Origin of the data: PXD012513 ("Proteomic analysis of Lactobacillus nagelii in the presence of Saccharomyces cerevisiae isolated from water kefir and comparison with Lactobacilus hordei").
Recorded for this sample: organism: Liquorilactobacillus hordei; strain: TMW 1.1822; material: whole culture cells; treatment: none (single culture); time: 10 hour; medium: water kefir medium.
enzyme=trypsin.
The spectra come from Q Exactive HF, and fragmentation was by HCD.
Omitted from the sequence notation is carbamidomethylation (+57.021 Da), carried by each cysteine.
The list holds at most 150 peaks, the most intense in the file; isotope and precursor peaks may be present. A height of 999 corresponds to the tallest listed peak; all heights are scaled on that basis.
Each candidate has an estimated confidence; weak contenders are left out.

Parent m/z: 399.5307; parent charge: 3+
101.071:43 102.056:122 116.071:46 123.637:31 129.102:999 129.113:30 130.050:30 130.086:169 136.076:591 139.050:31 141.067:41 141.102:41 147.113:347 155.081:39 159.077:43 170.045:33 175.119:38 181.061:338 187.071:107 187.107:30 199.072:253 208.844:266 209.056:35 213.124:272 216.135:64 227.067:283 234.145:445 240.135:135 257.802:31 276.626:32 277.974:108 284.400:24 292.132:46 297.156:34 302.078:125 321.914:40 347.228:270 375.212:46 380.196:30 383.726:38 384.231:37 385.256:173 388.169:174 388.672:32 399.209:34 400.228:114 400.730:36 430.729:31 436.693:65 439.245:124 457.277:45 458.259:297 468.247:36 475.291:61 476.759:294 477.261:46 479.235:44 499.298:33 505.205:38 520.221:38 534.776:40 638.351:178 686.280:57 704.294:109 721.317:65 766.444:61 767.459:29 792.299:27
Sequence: EDGEKYQLSK
Probability: 99%
Not ruled out: none close
Modifications: none
Formula: C51H81N13O20
Calculated monoisotopic mass: 1195.5721 Da
Precursor error: -1.5 ppm
Explained intensity: 61%
Bonds covered: 7 of 9
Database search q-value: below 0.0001
From protein: Glutathione peroxidase (BSQ49_01250, A0A3S6QLZ5)
Protein positions: 12-21
Taxon: Liquorilactobacillus hordei
Order not shown by the fragments: E1-D2, G3-E4
Ion assignments:
| m/z | ion |
|---|---|
| 101.071 | immonium Q |
| 102.056 | a1 |
| 129.102 | y1-18 |
| 130.086 | y1-17 |
| 136.076 | immonium Y |
| 147.113 | y1 |
| 159.077 | GE-28 internal |
| 187.071 | GE internal |
| 216.135 | y2-18 |
| 227.067 | b2-18 |
| 234.145 | y2 |
| 292.132 | YQ internal |
| 347.228 | y3 |
| 375.212 | y6-17^2 |
| 383.726 | y6^2 |
| 384.231 | y6^2 13C |
| 439.245 | y7-18^2 |
| 457.277 | y4-18 |
| 458.259 | y4-17 |
| 468.247 | y8-17^2 |
| 475.291 | y4 |
| 476.759 | y8^2 |
| 477.261 | y8^2 13C |
| 638.351 | y5 |
| 704.294 | b6-18 |
| 766.444 | y6 |